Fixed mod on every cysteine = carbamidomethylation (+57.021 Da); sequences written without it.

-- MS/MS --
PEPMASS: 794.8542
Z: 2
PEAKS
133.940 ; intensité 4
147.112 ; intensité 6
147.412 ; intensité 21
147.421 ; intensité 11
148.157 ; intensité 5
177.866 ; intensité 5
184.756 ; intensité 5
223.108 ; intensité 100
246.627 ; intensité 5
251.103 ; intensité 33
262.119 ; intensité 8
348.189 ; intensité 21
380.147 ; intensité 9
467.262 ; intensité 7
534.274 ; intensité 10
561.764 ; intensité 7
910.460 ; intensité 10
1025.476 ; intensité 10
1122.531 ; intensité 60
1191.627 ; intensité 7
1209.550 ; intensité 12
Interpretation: SYESPDGEYIDVSK
Confidence in the match: fairly confident, 90%
Runners-up: none
Precursor error: -0.1 ppm | Cleavages seen: 6 of 13 | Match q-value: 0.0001 | From protein: Large ribosomal subunit protein mL40 (LOC113504897, A0A7E5WSC2) | Residues: 187-200 | Observed mass: 1587.694 Da | Order not shown by the fragments: S1-Y2, G7-S13
Annotation:
m/z 147.112: y1
m/z 910.460: y8
m/z 1025.476: y9
m/z 1122.531: y10
m/z 561.764: y10^2+
m/z 1209.550: y11
m/z 251.103: b2
m/z 380.147: b3
m/z 223.108: a2

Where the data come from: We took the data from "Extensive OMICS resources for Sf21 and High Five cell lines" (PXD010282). Species in the dataset: Spodoptera frugiperda and Trichoplusia ni. Recorded for this sample: strain: High Five; material: cells; extract: tryptic peptides, high pH reversed-phase prefractionated; method: MaxQuant Andromeda peak list, HCD FTMS. Digestion: trypsin. Processing: isotope clusters collapsed and converted to charge 1; other peaks left as measured.